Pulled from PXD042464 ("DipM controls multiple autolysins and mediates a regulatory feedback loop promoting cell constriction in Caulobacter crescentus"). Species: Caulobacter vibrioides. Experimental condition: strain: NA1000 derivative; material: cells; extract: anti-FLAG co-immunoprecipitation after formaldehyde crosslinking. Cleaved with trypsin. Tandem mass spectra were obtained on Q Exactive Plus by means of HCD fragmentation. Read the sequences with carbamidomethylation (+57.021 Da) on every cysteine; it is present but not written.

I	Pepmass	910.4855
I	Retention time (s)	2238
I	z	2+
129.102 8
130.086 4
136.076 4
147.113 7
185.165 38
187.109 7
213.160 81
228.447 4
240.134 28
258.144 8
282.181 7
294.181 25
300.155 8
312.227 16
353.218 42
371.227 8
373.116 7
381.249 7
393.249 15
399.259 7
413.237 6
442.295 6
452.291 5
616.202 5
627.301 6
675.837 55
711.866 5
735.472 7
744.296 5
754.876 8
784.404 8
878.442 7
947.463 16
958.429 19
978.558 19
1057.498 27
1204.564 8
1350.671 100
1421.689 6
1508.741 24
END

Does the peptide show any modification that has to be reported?
No, none.

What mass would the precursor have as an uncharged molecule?
1818.956 Da, calculated as (m/z − 1.00728) × 2.

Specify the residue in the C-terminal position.
Lysine, symbol K.

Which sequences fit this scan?
VLVSAPCDGADKTIVFK [99%]

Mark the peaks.
y1-H2O (129.102), y1-NH3 (130.086), y1 (147.113), a2 (185.165), internal-VS (187.109), b2 (213.160), internal-VSA-H2O (240.134), internal-VSA (258.144), y2 (294.181), b3 (312.227), internal-LVSA (371.227), internal-PCD (373.116), b4-H2O (381.249), y3 (393.249), b4 (399.259), b5-H2O (452.291), internal-PCDGAD (616.202), y12^2+ (675.837), y6 (735.472), y14^2+ (754.876), y9 (978.558), y12 (1350.671), y13 (1421.689), y14 (1508.741)

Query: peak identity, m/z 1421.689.
The peak at m/z 1421.689 is y13: the last 13 residues (APCDGADKTIVFK), charge 1+.

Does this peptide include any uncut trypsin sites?
Missed cleavages: 1; C-terminal to K12.

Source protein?
Glyceraldehyde 3-phosphate dehydrogenase (CCNA_03358, A0A0H3CEP3), residues 119 to 135.